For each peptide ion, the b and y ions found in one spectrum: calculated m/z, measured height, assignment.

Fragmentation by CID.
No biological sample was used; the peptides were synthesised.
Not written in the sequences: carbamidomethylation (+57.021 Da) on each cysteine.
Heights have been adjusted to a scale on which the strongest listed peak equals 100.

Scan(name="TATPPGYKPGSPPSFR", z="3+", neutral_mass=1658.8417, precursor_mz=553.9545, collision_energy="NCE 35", ions={
    173.092: (3, "b2"),
    175.119: (1, "y1"),
    274.140: (7, "b3"),
    302.166: (2, "y5^2"),
    322.187: (1, "y2"),
    371.193: (1, "b4"),
    374.193: (1, "y7^2"),
    409.219: (1, "y3"),
    422.719: (4, "y8^2"),
    457.243: (3, "b9^2"),
    468.245: (3, "b5"),
    485.753: (1, "b10^2"),
    486.767: (5, "y9^2"),
    506.272: (1, "y4"),
    525.267: (1, "b6"),
    529.269: (1, "b11^2"),
    568.298: (1, "y10^2"),
    603.325: (2, "y5"),
    626.322: (1, "b13^2"),
    645.336: (50, "y12^2"),
    688.330: (1, "b7"),
    690.357: (1, "y6"),
    693.862: (100, "y13^2"),
    744.386: (35, "y14^2"),
    747.378: (1, "y7"),
    779.904: (1, "y15^2"),
    816.425: (1, "b8"),
    844.431: (1, "y8"),
    970.499: (1, "b10"),
    972.526: (1, "y9"),
    1057.531: (1, "b11"),
    1289.664: (1, "y12")
})

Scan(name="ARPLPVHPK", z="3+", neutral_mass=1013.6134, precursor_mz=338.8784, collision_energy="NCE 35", ions={
    147.113: (13, "y1"),
    163.103: (1, "b3^2"),
    191.116: (10, "y3^2"),
    228.146: (10, "b2"),
    244.166: (36, "y2"),
    268.171: (100, "b5^2"),
    289.176: (47, "y5^2"),
    317.705: (12, "b6^2"),
    325.198: (18, "b3"),
    381.224: (35, "y3"),
    386.235: (36, "b7^2"),
    394.245: (7, "y7^2"),
    434.761: (38, "b8^2"),
    438.282: (81, "b4"),
    472.295: (2, "y8^2"),
    480.293: (26, "y4"),
    535.335: (1, "b5"),
    577.346: (44, "y5"),
    634.404: (15, "b6"),
    771.462: (1, "b7")
})

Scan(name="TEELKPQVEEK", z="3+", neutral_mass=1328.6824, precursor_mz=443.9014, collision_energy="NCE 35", ions={
    147.113: (3, "y1"),
    203.103: (21, "y3^2"),
    231.098: (31, "b2"),
    276.155: (2, "y2"),
    301.163: (1, "b5^2"),
    349.690: (1, "b6^2"),
    360.140: (5, "b3"),
    365.193: (6, "y6^2"),
    405.198: (2, "y3"),
    413.719: (2, "b7^2"),
    429.240: (12, "y7^2"),
    463.253: (1, "b8^2"),
    473.224: (2, "b4"),
    485.782: (28, "y8^2"),
    504.266: (1, "y4"),
    527.774: (2, "b9^2"),
    550.303: (100, "y9^2"),
    592.296: (4, "b10^2"),
    601.319: (2, "b5"),
    614.825: (22, "y10^2"),
    632.325: (1, "y5"),
    698.372: (1, "b6"),
    729.378: (11, "y6"),
    826.430: (1, "b7"),
    857.473: (1, "y7"),
    925.499: (1, "b8"),
    970.557: (1, "y8"),
    1054.542: (1, "b9")
})

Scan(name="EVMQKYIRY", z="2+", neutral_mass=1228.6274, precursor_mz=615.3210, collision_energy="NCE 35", ions={
    182.081: (1, "y1"),
    229.118: (11, "b2"),
    338.182: (35, "y2"),
    360.159: (4, "b3"),
    390.191: (1, "b6^2"),
    435.745: (5, "y6^2"),
    451.266: (60, "y3"),
    488.217: (5, "b4"),
    501.265: (100, "y7^2"),
    524.784: (89, "b8^2"),
    550.800: (54, "y8^2"),
    742.425: (63, "y5"),
    779.376: (7, "b6"),
    870.483: (34, "y6"),
    892.460: (9, "b7"),
    1001.524: (24, "y7"),
    1048.561: (1, "b8"),
    1100.592: (1, "y8")
})

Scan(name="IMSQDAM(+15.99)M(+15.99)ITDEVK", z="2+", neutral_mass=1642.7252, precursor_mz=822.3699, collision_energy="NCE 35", ions={
    245.132: (3, "b2"),
    246.181: (5, "y2"),
    332.164: (3, "b3"),
    375.224: (9, "y3"),
    426.213: (1, "y7^2"),
    460.222: (4, "b4"),
    490.251: (21, "y4"),
    535.249: (1, "y9^2"),
    575.249: (9, "b5"),
    591.298: (51, "y5"),
    592.762: (14, "y10^2"),
    646.286: (4, "b6"),
    656.792: (8, "y11^2"),
    700.308: (100, "y12^2"),
    704.383: (12, "y6"),
    765.828: (18, "y13^2"),
    793.322: (8, "b7"),
    851.418: (18, "y7"),
    940.357: (7, "b8"),
    998.453: (29, "y8"),
    1053.441: (21, "b9"),
    1069.490: (29, "y9"),
    1154.489: (12, "b10"),
    1184.517: (47, "y10"),
    1269.516: (9, "b11"),
    1312.576: (6, "y11"),
    1398.559: (8, "b12"),
    1399.608: (31, "y12"),
    1497.627: (14, "b13")
})

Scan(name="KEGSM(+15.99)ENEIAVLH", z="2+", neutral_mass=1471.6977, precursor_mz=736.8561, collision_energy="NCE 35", ions={
    258.145: (1, "b2"),
    269.161: (25, "y2"),
    315.166: (1, "b3"),
    341.200: (1, "y6^2"),
    368.229: (9, "y3"),
    398.222: (1, "y7^2"),
    402.198: (1, "b4"),
    439.266: (14, "y4"),
    461.185: (1, "b8^2"),
    517.727: (2, "b9^2"),
    536.261: (1, "y9^2"),
    549.234: (1, "b5"),
    552.350: (9, "y5"),
    553.245: (7, "b10^2"),
    602.779: (11, "b11^2"),
    608.287: (2, "y11^2"),
    659.321: (5, "b12^2"),
    672.809: (12, "y12^2"),
    678.276: (4, "b6"),
    681.393: (4, "y6"),
    792.319: (4, "b7"),
    795.436: (8, "y7"),
    921.362: (7, "b8"),
    924.479: (6, "y8"),
    1034.446: (13, "b9"),
    1071.514: (2, "y9"),
    1105.483: (22, "b10"),
    1158.546: (2, "y10"),
    1204.551: (63, "b11"),
    1215.567: (10, "y11"),
    1317.635: (100, "b12"),
    1344.610: (7, "y12")
})

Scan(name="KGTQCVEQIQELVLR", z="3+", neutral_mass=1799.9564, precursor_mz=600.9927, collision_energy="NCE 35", ions={
    175.119: (3, "y1"),
    287.171: (1, "b3"),
    288.134: (26, "b5^2"),
    288.203: (26, "y2"),
    315.203: (1, "y5^2"),
    337.668: (2, "b6^2"),
    379.232: (14, "y6^2"),
    387.271: (35, "y3"),
    402.189: (7, "b7^2"),
    415.230: (2, "b4"),
    435.774: (12, "y7^2"),
    466.219: (23, "b8^2"),
    499.803: (10, "y8^2"),
    500.355: (45, "y4"),
    522.761: (51, "b9^2"),
    564.325: (4, "y9^2"),
    575.261: (4, "b5"),
    586.790: (32, "b10^2"),
    613.859: (1, "y10^2"),
    629.398: (48, "y5"),
    651.311: (21, "b11^2"),
    674.329: (11, "b6"),
    707.853: (23, "b12^2"),
    757.388: (100, "b13^2"),
    757.457: (100, "y6"),
    803.372: (10, "b7"),
    808.427: (2, "y13^2"),
    813.930: (31, "b14^2"),
    836.938: (2, "y14^2"),
    870.541: (10, "y7"),
    931.430: (23, "b8"),
    998.599: (4, "y8"),
    1044.514: (12, "b9"),
    1127.642: (1, "y9"),
    1172.573: (1, "b10"),
    1386.741: (1, "y11")
})